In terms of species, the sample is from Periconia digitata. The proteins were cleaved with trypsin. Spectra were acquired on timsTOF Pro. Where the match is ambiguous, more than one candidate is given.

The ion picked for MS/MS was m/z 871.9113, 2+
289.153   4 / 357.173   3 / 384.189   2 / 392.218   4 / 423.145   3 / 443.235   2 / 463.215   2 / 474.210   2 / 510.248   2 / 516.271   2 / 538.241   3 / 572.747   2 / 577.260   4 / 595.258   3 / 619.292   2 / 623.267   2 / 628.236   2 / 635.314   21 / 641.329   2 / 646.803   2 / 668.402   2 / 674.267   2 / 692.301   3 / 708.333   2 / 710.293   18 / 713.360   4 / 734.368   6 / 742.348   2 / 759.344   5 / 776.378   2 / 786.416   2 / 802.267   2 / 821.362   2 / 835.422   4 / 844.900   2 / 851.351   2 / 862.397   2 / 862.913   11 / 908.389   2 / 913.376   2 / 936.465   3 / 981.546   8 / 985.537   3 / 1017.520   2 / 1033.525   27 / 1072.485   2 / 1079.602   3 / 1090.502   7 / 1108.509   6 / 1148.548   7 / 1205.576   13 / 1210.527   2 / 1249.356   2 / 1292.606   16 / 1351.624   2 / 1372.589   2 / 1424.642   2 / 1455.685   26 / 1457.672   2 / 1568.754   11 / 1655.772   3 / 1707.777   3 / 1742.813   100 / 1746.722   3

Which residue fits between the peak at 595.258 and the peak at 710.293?
Difference 115.035, in line with aspartate (D) (residue mass 115.027).

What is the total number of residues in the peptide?
A total of 17 residues.

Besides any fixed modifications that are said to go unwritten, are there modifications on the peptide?
Negative.

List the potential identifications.
SSLYSGDPTTVGWASSK (prob. 0.99)

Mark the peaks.
m/z 1742.813: precursor
m/z 1033.525: y10
m/z 1455.685: y14
m/z 635.314: y6
m/z 710.293: b7
m/z 1292.606: y13
m/z 1205.576: y12
m/z 1568.754: y15
m/z 862.913: precursor-H2O++
m/z 1090.502: b11-H2O
m/z 1148.548: y11
m/z 1108.509: b11
m/z 734.368: y7
m/z 835.422: y8
m/z 577.260: b6-H2O
m/z 392.218: y4
m/z 1655.772: y16
m/z 423.145: YSGD internal
m/z 936.465: y9
m/z 595.258: b6
m/z 692.301: b7-H2O
m/z 538.241: b5
m/z 646.803: y13++
m/z 776.378: y15-NH3++
m/z 1351.624: b13
m/z 908.389: b9

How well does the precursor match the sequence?
The calculated m/z equals 871.9152; accordingly, the error equals -4.5 ppm.

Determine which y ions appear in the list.
y4, y6, y7, y8, y9, y10, y11, y12, y13, y14, y15 and y16.

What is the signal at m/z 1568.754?
m/z 1568.754 = y15; the last 15 residues (LYSGDPTTVGWASSK), charge 1+.

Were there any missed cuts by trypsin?
It has none.